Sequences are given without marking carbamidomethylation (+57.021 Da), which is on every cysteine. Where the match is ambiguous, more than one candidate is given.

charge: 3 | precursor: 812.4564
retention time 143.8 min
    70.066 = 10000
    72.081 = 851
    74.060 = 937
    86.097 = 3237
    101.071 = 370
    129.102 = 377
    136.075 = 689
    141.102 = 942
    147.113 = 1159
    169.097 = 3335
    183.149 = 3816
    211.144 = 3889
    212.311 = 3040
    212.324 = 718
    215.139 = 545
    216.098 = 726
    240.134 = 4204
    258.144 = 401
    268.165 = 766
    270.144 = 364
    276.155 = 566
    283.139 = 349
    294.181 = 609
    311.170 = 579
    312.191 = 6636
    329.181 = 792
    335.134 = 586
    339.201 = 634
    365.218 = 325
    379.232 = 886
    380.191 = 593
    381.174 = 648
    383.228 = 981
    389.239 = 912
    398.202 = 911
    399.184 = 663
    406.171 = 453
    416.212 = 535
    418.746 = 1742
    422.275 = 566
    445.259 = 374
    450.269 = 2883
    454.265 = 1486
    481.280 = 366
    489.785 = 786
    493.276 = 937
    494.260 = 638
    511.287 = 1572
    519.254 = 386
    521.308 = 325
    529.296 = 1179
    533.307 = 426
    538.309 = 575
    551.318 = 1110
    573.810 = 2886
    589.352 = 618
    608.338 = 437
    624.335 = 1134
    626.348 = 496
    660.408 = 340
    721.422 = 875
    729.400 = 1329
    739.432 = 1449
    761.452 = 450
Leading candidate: QSLSLPLPAAPITPANFQSILEK (prob. 99%)
Mods: none
Elemental formula: C112H183N27O33
Precursor error: +0.1 ppm
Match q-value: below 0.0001
Protein's organism: Cryptococcus neoformans
Observed mass: 2434.347 Da
What each peak is:
70.066	imm P
312.191	internal PIT
240.134	internal PAA
211.144	internal LP
183.149	internal LP-CO
169.097	internal PA
86.097	imm L/I
573.810	y10 2+
450.269	internal PLPAA
511.287	b5-H2O
739.432	b7
729.400	y13 2+
529.296	b5
147.113	y1
624.335	y11 2+
551.318	internal PAAPIT
383.228	internal APIT
141.102	internal PA-CO
74.060	y1 2+
389.239	y3
398.202	b4-H2O
379.232	internal PLPA
721.422	b7-H2O
329.181	b3
216.098	b2
399.184	b4-NH3
589.352	y5
294.181	internal PIT-H2O
311.170	b3-H2O
276.155	y2
215.139	internal IT
416.212	b4
626.348	b6
608.338	b6-H2O
258.144	y2-H2O
129.102	y1-H2O
101.071	a1
270.144	internal TPA
283.139	internal PAN

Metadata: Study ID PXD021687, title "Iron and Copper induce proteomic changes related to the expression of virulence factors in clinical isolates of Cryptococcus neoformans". The sample comes from Cryptococcus neoformans VNI. Conditions of this sample: strain: clinical isolate 2807 (VNI); material: cytoplasmic protein extract of yeast cells; medium: minimal medium. The proteins were cleaved with trypsin. Measurements were performed with Q Exactive HF as the instrument.